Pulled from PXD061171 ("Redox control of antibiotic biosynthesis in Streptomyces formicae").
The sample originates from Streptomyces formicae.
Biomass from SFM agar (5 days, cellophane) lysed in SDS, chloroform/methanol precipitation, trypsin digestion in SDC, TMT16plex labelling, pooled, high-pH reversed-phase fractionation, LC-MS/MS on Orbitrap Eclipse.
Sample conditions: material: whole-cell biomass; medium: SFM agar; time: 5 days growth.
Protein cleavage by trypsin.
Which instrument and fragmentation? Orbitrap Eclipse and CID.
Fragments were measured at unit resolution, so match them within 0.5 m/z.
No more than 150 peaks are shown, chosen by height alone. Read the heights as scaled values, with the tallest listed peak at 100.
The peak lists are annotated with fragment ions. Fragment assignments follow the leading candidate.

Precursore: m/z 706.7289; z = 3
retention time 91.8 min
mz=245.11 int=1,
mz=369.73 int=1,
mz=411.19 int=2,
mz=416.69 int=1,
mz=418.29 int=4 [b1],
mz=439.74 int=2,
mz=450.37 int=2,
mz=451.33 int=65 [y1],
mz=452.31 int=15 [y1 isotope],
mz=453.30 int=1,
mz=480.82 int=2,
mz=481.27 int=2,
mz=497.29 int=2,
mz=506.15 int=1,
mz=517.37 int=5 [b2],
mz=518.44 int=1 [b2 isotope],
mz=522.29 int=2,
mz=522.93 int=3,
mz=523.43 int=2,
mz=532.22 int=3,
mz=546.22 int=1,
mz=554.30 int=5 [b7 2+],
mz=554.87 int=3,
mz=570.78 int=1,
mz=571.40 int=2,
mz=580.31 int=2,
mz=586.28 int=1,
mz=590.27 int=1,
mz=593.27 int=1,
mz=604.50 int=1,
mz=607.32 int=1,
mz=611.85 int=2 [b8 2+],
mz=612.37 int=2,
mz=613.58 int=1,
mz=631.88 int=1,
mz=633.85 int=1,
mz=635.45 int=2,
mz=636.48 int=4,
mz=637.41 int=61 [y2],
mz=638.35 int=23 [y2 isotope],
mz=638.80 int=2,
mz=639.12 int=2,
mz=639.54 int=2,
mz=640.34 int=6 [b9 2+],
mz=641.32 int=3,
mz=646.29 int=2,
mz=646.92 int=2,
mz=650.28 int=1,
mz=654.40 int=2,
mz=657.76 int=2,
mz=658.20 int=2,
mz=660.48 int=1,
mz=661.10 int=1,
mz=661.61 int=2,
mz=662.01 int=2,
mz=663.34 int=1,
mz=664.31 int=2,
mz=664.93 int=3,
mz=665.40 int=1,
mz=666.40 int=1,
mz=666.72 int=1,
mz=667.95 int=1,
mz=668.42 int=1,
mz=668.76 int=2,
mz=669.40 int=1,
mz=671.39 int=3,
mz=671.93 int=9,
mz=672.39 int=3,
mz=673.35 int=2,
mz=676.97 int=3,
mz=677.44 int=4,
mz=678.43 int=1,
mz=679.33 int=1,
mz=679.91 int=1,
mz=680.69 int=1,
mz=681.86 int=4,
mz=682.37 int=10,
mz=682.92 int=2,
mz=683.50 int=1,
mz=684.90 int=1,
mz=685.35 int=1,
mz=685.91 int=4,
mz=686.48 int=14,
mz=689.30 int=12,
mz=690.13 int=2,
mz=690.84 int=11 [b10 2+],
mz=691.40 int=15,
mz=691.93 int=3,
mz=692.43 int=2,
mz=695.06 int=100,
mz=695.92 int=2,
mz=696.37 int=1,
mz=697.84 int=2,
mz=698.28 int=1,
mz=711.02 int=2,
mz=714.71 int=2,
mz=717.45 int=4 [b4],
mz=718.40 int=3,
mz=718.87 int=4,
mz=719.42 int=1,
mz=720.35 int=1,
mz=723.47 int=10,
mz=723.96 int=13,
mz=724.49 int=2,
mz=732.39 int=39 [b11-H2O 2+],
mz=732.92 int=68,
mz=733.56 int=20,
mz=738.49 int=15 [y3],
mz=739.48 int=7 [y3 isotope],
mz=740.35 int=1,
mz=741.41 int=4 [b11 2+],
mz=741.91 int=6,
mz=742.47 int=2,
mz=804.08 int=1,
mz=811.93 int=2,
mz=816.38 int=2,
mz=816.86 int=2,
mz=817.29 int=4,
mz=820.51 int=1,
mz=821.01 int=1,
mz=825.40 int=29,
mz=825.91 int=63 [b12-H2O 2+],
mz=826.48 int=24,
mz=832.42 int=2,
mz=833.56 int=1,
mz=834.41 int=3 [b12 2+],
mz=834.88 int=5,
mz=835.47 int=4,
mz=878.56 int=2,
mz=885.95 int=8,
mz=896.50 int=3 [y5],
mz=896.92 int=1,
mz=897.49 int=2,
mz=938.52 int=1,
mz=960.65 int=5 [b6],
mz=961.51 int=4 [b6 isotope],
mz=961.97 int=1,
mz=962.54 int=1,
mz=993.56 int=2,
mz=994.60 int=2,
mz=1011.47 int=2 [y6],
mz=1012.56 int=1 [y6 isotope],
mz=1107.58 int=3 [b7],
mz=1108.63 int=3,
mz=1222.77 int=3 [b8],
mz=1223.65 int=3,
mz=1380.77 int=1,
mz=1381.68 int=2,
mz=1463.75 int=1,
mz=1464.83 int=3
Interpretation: [+304.2071]-IVSLDQFDGTTWK[+304.2071]
Chance of being right: 99%
Modified residues: a TMTpro tag on the N-terminus and a TMTpro tag on K13 | Mass error: -0.3 ppm | Explained intensity: 39% | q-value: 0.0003 | Protein match: Transglutaminase-like enzyme, putative cysteine protease (KY5_2076, A0A291Q6M9) | Residues: 304-316 | Measured neutral mass: 2117.165 Da | Residues whose order the peaks leave open: S3-L4, D5-Q6